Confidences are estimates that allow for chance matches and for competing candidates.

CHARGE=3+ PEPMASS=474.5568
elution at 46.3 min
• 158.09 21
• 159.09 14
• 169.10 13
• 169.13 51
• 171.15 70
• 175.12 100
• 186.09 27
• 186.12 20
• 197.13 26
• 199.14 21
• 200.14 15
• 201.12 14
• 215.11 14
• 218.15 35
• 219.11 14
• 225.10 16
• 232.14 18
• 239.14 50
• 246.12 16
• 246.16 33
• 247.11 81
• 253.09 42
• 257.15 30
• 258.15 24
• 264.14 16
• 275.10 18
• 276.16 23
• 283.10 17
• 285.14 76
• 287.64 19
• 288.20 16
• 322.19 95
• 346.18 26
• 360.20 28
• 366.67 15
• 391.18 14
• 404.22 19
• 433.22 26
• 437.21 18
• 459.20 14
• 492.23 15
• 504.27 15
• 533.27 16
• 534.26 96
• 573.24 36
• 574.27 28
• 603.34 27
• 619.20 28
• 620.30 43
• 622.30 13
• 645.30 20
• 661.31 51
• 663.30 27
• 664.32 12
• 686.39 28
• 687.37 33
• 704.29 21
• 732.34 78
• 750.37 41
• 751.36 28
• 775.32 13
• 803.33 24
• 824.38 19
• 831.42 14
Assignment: QYGQNVASHDFR, probability 99%
Monoisotopic mass: 1420.6484 Da | Mass error: +0.1 ppm | Explained intensity: 29% | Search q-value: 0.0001 | Protein: Egg-specific protein (693022, Q17219) | Position in protein: 453-464 | Taxon: Bombyx mori
Annotation: 175.12 is y1, 322.19 is y2, 732.34 is y6, 661.31 is y5, 573.24 is b5-H2O, 574.27 is y4, 258.15 is int(VAS), 158.09 is y1-NH3, 287.64 is y4^2, 437.21 is y3, 275.10 is b2-NH3, 264.14 is a2, 366.67 is y6^2, 459.20 is b4-H2O, 219.11 is y3^2, 831.42 is y7

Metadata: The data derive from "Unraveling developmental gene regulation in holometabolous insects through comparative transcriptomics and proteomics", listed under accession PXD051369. Sample: Bombyx mori. Sample conditions: material: whole animal; time: egg, freshly laid (white); stage: egg. The peptides come from proteins digested with trypsin. MS/MS on Orbitrap Exploris 480, fragmentation by HCD.